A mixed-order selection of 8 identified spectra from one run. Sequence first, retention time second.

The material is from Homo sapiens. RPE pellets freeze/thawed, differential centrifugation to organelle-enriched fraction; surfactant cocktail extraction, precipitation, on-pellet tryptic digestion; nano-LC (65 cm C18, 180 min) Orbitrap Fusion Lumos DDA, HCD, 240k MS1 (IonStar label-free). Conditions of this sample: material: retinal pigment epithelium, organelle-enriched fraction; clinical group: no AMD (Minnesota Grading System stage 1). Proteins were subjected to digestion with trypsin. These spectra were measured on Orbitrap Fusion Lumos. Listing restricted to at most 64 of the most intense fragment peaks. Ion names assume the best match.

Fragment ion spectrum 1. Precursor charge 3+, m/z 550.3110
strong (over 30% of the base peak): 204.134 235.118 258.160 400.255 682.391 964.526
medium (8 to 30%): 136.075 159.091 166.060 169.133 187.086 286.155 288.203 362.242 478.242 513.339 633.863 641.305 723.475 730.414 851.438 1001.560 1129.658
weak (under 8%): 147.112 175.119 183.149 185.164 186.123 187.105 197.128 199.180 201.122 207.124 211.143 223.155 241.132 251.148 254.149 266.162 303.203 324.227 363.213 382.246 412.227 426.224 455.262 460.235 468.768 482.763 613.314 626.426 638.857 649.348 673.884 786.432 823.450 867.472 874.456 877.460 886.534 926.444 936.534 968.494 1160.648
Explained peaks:
147.112,y1+
204.134,y2+
303.203,y3+
400.255,y4+
513.339,y5+
626.426,y6+
723.475,y7+
362.242,y7++
886.534,y8+
1001.560,y9+
1129.658,y10+
633.863,y11++
682.391,y12++
455.262,y12+++
286.155,b2+
926.444,b7+
186.123,y2-H2O+
187.105,y2-NH3+
382.246,y4-H2O+
258.160,a2+
169.133,int(PV-CO)
183.149,int(PL-CO)
197.128,int(PV)
207.124,int(PH-CO)
211.143,int(PL)
235.118,int(PH)
254.149,int(PVG)
266.162,int(HK)
324.227,int(PLI)
363.213,int(PHK)
478.242,int(PHKD)
641.305,int(PHKDY)
136.075,imm Y
159.091,imm W
Best candidate: VWPHKDYPLIPVGK 99%
Elution time: 60.1 minutes

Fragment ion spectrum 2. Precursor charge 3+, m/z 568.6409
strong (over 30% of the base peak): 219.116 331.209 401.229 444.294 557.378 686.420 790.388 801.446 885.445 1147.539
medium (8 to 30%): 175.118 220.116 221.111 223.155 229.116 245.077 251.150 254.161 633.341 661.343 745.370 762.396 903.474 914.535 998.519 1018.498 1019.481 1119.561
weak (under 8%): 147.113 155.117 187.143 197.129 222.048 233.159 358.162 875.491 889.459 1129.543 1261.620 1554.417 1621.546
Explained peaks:
175.118,y1+
331.209,y3+
444.294,y4+
557.378,y5+
686.420,y6+
801.446,y7+
914.535,y8+
254.161,b2+
401.229,b3+
661.343,b5+
790.388,b6+
903.474,b7+
1018.498,b8+
1147.539,b9+
1129.543,b9-H2O+
762.396,a6+
229.116,int(ID)
245.077,int(DE)
358.162,int(EID)
Best candidate: RPFPYEIDEILGVR 99%
Elution time: 119.0 minutes

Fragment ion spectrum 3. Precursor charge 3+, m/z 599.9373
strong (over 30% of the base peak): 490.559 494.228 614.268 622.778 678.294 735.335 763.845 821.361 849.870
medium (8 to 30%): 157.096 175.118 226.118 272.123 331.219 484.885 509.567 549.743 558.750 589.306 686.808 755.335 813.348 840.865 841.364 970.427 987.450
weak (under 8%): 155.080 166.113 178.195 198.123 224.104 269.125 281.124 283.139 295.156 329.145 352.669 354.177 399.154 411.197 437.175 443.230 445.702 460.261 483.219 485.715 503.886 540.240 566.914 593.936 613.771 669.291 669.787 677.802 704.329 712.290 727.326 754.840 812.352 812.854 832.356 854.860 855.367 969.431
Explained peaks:
175.118,y1+
331.219,y2+
166.113,y2++
460.261,y3+
589.306,y4+
295.156,y4++
704.329,y5+
352.669,y5++
445.702,y7++
987.450,y8+
494.228,y8++
558.750,y9++
622.778,y10++
686.808,y11++
735.335,y12++
763.845,y13++
509.567,y13+++
821.361,y14++
849.870,y15++
566.914,y15+++
157.096,b2+
272.123,b3+
329.145,b4+
812.352,b15++
969.431,y8-H2O+
970.427,y8-NH3+
485.715,y8-NH3++
549.743,y9-H2O++
613.771,y10-H2O++
614.268,y10-NH3++
677.802,y11-H2O++
678.294,y11-NH3++
754.840,y13-H2O++
755.335,y13-NH3++
840.865,y15-H2O++
841.364,y15-NH3++
593.936,p-H2O+++
155.080,int(GP)
198.123,int(PQ-CO)
226.118,int(PQ)
283.139,int(GPQ)
354.177,int(PQQ)
399.154,int(PGED)
411.197,int(GPQQ)
483.219,int(PQQE)
812.854,b15++ M+1
Best candidate: VGDGPQQEPGEDEERR 99%
Elution time: 22.2 minutes

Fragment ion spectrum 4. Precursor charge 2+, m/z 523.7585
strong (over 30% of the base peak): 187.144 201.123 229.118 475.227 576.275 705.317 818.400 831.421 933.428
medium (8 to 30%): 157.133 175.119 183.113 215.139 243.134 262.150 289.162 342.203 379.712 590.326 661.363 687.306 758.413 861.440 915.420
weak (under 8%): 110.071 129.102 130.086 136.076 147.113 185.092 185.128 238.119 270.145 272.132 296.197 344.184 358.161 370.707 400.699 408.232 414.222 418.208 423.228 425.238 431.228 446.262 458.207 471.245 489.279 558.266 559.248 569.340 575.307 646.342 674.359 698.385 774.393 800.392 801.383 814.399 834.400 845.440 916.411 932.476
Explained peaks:
175.119,y1+
289.162,y2+
418.208,y3+
475.227,y4+
238.119,y4++
576.275,y5+
705.317,y6+
818.400,y7+
933.428,y8+
229.118,b2+
342.203,b3+
471.245,b4+
272.132,y2-NH3+
558.266,y5-H2O+
559.248,y5-NH3+
687.306,y6-H2O+
800.392,y7-H2O+
400.699,y7-H2O++
915.420,y8-H2O+
201.123,a2+
215.139,int(LE-CO)
243.134,int(LE)
344.184,int(LET)
358.161,int(DLE)
Best candidate: IDLETGENR 99%
Elution time: 30.6 minutes

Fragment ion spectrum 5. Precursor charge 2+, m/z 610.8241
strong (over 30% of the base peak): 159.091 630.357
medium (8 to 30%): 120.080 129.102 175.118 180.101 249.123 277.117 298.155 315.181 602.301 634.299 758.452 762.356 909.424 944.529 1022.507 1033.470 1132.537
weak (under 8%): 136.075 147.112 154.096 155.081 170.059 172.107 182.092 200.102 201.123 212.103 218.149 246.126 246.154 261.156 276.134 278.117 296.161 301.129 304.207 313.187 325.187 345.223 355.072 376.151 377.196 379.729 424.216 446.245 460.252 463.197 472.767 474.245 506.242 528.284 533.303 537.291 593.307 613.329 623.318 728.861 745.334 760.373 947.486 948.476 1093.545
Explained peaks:
175.118,y1+
533.303,y5+
630.357,y6+
758.452,y7+
379.729,y7++
944.529,y8+
472.767,y8++
537.291,y9++
277.117,b2+
463.197,b3+
613.329,y6-NH3+
528.284,y9-H2O++
249.123,a2+
201.123,int(SL)
315.181,int(WK)
120.080,imm F
159.091,imm W
Best candidate: FEWKPASSLR 99%
Likely also present: IM(+15.99)DPNIVGSEHYDVAR [z=3] - y2+ 246.154, y3+ 345.223, b3+ 376.151, y4+ 460.252, y5+ 623.318, y6+ 760.373, y9+ 1033.470, y10+ 1132.537
Elution time: 49.4 minutes

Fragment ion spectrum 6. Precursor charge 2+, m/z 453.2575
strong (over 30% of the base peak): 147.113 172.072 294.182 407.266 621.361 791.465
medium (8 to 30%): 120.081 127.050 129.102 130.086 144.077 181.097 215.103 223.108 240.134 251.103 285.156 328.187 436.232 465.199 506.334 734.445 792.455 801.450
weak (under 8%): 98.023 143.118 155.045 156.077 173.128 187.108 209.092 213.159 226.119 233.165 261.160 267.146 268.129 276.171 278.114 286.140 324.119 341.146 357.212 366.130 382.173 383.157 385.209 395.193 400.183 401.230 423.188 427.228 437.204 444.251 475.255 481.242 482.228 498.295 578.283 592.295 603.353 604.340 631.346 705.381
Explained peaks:
147.113,y1+
294.182,y2+
407.266,y3+
506.334,y4+
621.361,y5+
734.445,y6+
791.465,y7+
172.072,b2+
285.156,b3+
400.183,b4+
129.102,y1-H2O+
130.086,y1-NH3+
276.171,y2-H2O+
603.353,y5-H2O+
604.340,y5-NH3+
155.045,b2-NH3+
267.146,b3-H2O+
268.129,b3-NH3+
382.173,b4-H2O+
383.157,b4-NH3+
481.242,b5-H2O+
482.228,b5-NH3+
144.077,a2+
444.251,p-H2O++
187.108,int(DV-CO)
213.159,int(VL)
215.103,int(DV)
233.165,int(LF-CO)
261.160,int(LF)
286.140,int(GLD)
328.187,int(LDV)
385.209,int(GLDV)
475.255,int(DVLF)
120.081,imm F
Best candidate: NGLDVLFK 99%
Elution time: 85.5 minutes

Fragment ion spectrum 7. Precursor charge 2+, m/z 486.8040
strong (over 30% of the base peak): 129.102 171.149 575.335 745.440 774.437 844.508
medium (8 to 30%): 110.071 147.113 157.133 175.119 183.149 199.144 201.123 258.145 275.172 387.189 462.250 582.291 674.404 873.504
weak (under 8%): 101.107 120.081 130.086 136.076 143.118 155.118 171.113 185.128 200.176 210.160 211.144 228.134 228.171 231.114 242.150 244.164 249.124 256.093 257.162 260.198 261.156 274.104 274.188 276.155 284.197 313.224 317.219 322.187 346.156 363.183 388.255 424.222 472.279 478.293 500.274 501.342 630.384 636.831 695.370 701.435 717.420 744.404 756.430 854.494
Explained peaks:
175.119,y1+
363.183,y3+
462.250,y4+
575.335,y5+
674.404,y6+
745.440,y7+
844.508,y8+
228.171,b2+
346.156,y3-NH3+
210.160,b2-H2O+
211.144,b2-NH3+
101.107,a1+
200.176,a2+
478.293,p-NH3++
284.197,int(AVL)
Best candidate: KVAVLVMGR 99%
Likely also present: VVGSELIQK [z=2] - y1+ 147.113, b2+ 199.144, y2+ 275.172, y3+ 388.255, y4+ 501.342, y5+ 630.384, y6+ 717.420, y7+ 774.437, y8+ 873.504
Elution time: 38.2 minutes

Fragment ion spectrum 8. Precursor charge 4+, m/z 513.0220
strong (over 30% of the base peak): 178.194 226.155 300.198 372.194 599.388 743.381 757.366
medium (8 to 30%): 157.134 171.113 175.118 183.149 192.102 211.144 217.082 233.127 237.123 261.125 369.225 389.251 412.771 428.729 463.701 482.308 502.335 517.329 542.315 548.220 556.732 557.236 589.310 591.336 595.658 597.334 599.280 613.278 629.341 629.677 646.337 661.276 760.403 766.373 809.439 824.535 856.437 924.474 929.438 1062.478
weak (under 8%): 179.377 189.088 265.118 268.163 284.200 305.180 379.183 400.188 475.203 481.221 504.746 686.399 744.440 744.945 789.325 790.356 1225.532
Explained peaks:
175.118,y1+
389.251,y3+
502.335,y4+
599.388,y5+
300.198,y5++
824.535,y7+
412.771,y7++
744.440,y13++
542.315,y14+++
595.658,y15+++
629.341,y16+++
265.118,b2+
661.276,b5+
463.701,b7++
556.732,b9++
1225.532,b10+
613.278,b10++
548.220,b9-NH3++
237.123,a2+
268.163,int(GLP)
557.236,b9++ M+1
629.677,y16+++ M+1
744.945,y13++ M+1
Best candidate: YTC(+57.02)HVQHEGLPKPLTLR 99%
Elution time: 38.3 minutes